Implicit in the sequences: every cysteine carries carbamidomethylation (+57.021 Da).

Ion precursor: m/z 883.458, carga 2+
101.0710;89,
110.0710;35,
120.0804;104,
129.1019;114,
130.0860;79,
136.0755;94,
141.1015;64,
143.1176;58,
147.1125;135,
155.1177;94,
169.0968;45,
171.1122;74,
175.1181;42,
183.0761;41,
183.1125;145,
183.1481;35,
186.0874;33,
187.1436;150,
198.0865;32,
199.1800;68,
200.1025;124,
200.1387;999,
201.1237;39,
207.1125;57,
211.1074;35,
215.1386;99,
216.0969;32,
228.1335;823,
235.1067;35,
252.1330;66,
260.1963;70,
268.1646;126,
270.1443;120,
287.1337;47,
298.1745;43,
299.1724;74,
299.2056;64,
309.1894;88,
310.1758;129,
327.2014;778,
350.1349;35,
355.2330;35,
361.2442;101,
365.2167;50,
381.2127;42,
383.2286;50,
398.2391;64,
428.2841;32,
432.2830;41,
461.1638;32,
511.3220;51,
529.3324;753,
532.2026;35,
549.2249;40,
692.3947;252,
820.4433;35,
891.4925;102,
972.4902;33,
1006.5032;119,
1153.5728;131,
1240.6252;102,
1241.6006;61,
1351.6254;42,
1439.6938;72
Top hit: NLVAQSFDAQYPATLK
Probability: 0.99
Mods: none | Elemental formula: C80H124N20O25 | Order not fixed by the main ion series: N1-L2
Peak labels:
101.0710;89 <Q immonium>,
110.0710;35 <?>,
120.0804;104 <F immonium>,
129.1019;114 <y1-H2O+>,
130.0860;79 <y1-NH3+>,
136.0755;94 <Y immonium>,
141.1015;64 <int(PA-CO)>,
143.1176;58 <int(VA-CO)>,
147.1125;135 <y1+>,
155.1177;94 <?>,
169.0968;45 <int(PA)>,
171.1122;74 <int(VA)>,
175.1181;42 <?>,
183.0761;41 <?>,
183.1125;145 <?>,
183.1481;35 <?>,
186.0874;33 <?>,
187.1436;150 <int(TL-CO)>,
198.0865;32 <int(QS-H2O)>,
199.1800;68 <?>,
200.1025;124 <int(AQ)>,
200.1387;999 <a2+>,
201.1237;39 <?>,
207.1125;57 <int(SF-CO)>,
211.1074;35 <b2-NH3+>,
215.1386;99 <int(TL)>,
216.0969;32 <int(QS)>,
228.1335;823 <b2+>,
235.1067;35 <int(SF)>,
252.1330;66 <int(PAT-H2O)>,
260.1963;70 <y2+>,
268.1646;126 <?>,
270.1443;120 <int(PAT)>,
287.1337;47 <int(AQS)>,
298.1745;43 <?>,
299.1724;74 <int(VAQ)>,
299.2056;64 <a3+>,
309.1894;88 <b3-H2O+>,
310.1758;129 <b3-NH3+>,
327.2014;778 <b3+>,
350.1349;35 <int(SFD)>,
355.2330;35 <?>,
361.2442;101 <y3+>,
365.2167;50 <?>,
381.2127;42 <b4-NH3+>,
383.2286;50 <int(PATL)>,
398.2391;64 <b4+>,
428.2841;32 <?>,
432.2830;41 <y4+>,
461.1638;32 <?>,
511.3220;51 <y5-H2O+>,
529.3324;753 <y5+>,
532.2026;35 <?>,
549.2249;40 <?>,
692.3947;252 <y6+>,
820.4433;35 <y7+>,
891.4925;102 <y8+>,
972.4902;33 <?>,
1006.5032;119 <y9+>,
1153.5728;131 <y10+>,
1240.6252;102 <y11+>,
1241.6006;61 <?>,
1351.6254;42 <?>,
1439.6938;72 <y13+>

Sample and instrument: Digestion protease: trypsin. MS used: Q Exactive. Fragment peaks have been charge-reduced to 1+ wherever their charge could be determined.